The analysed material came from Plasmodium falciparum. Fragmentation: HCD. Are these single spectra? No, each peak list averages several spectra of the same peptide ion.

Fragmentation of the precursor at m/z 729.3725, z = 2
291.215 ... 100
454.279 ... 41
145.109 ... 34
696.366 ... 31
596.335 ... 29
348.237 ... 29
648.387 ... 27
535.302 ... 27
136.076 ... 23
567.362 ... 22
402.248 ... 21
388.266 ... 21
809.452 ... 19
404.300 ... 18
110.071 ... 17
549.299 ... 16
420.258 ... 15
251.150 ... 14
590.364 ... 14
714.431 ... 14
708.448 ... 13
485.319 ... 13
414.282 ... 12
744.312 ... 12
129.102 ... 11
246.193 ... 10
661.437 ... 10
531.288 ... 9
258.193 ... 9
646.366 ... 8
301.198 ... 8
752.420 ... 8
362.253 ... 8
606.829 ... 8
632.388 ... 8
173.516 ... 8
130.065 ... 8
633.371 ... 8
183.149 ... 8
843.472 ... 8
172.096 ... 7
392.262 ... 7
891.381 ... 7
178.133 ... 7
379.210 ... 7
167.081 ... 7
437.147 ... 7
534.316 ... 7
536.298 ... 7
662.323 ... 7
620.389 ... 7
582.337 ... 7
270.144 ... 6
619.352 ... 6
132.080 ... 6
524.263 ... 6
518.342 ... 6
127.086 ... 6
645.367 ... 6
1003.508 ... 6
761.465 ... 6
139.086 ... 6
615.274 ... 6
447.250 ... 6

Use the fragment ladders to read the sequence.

A neutral mass of 1456.730 Da follows from the precursor at m/z 729.3725 with charge 2+.

y ions in order from the C-terminus, measured from water plus a proton (19.018):
y1 291.215: +272.197 = K(+144.10)
y2 454.279: +163.064 = Y
y3 567.362: +113.083 = L/I
y4 714.431: +147.069 = F
y5 843.472: +129.041 = E
y ion 1003.508: +160.036 = a gap (could be C + G, in either order)
MH+ - last y ion: 454.23 = a gap (could be F + Y, after taking off the terminal +144.10, in either order)

b-ion series, N-terminus onward, starting at 1.007 (a proton):
b ion 615.274: +614.267 = a gap, not read here
b ion 744.312: +129.038 = E
b ion 891.381: +147.069 = F
Last b ion to MH+ minus water: 548.35 = a gap, not read here

That gives [454.23][160.036]EFLYK(+144.10); these steps do not settle the rest. L is written for L/I.

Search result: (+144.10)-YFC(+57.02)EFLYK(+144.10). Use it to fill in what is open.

454.23: (+144.10)-YF, 454.234 by calculation
160.036: C(+57.02), 160.031 by calculation
Total: 1456.730 Da calculated, 1456.730 Da from the precursor.

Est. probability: 99%
Annotation: 291.215: y1 | 454.279: y2 | 145.109: whole tag | 136.076: immonium Y | 567.362: y3 | 714.431: y4 | 744.312: b4 | 843.472: y5 | 891.381: b5 | 437.147: FC(+57.02)E internal | 1003.508: y6 | 615.274: b3